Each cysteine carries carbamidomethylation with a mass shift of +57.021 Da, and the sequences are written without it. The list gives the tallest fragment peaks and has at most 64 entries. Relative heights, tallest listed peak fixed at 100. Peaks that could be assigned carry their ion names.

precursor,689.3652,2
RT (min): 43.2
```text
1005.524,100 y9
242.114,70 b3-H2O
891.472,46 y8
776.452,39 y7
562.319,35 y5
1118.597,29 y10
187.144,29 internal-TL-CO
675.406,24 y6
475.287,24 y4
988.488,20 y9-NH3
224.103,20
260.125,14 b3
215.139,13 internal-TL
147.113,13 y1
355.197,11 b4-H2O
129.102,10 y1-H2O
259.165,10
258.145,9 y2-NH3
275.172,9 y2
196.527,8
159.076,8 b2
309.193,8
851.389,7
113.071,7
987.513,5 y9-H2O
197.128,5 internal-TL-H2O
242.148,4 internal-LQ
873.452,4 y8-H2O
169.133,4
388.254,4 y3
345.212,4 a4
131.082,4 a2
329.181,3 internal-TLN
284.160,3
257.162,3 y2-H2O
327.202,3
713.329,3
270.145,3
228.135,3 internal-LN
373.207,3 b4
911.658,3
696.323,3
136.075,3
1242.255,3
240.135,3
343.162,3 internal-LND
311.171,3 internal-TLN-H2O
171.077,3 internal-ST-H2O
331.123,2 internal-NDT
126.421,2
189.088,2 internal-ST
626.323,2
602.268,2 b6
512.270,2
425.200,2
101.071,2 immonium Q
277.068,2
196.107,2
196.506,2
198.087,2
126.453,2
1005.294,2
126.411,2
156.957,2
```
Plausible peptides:
1. ASTLNDTLSSLQK (confident)
Modifications: none | Calculated monoisotopic mass: 1376.7147 Da | Matched intensity: 83% | Species: Sordaria macrospora | Measured neutral mass: 1376.716 Da

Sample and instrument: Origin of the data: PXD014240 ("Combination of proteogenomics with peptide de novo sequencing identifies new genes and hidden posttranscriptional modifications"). The sample was sourced from Sordaria macrospora. Enzymatic digestion was performed using trypsin.